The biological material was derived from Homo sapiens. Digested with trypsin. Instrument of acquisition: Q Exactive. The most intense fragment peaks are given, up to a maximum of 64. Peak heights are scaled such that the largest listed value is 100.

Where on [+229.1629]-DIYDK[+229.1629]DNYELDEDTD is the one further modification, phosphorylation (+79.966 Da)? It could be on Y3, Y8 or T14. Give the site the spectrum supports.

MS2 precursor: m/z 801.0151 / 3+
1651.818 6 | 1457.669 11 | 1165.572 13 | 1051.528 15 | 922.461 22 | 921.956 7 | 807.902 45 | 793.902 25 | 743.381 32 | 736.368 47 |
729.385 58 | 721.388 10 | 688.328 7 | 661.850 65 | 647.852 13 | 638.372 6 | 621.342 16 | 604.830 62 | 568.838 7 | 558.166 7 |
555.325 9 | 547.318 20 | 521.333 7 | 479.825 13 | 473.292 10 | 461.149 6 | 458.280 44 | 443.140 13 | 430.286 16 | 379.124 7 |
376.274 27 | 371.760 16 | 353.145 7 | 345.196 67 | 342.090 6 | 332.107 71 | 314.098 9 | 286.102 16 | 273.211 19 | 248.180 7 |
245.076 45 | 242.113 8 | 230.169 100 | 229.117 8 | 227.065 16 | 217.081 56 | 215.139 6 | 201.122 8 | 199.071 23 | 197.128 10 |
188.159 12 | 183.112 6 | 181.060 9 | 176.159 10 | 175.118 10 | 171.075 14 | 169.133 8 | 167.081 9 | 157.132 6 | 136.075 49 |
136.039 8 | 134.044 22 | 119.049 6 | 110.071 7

The signal assigned to b8^2 at 743.381, b9^2 at 807.902 and b11^2 at 921.956 is compatible with T14 and not with Y8. T14 fits b6^2 at 604.830, b7^2 at 661.850 and b4 at 736.368; the alternative, Y3, fails to. The residue carrying it is T14: [+229.1629]-DIYDK[+229.1629]DNYELDEDT[+79.9663]D.

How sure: very high, 99%
Assigned peaks:
134.044  y1
136.075  Imm-Y
201.122  LD-CO internal
217.081  y2-H3PO4
227.065  DE-H2O internal
229.117  LD internal
230.169  cleaved tag
245.076  DE internal
332.107  y3-H3PO4
345.196  b1
430.286  a2
458.280  b2
461.149  y4-H3PO4
473.292  DK[+229.1629] internal
547.318  b5^2
604.830  b6^2
621.342  b3
661.850  b7^2
736.368  b4
743.381  b8^2
807.902  b9^2
921.956  b11^2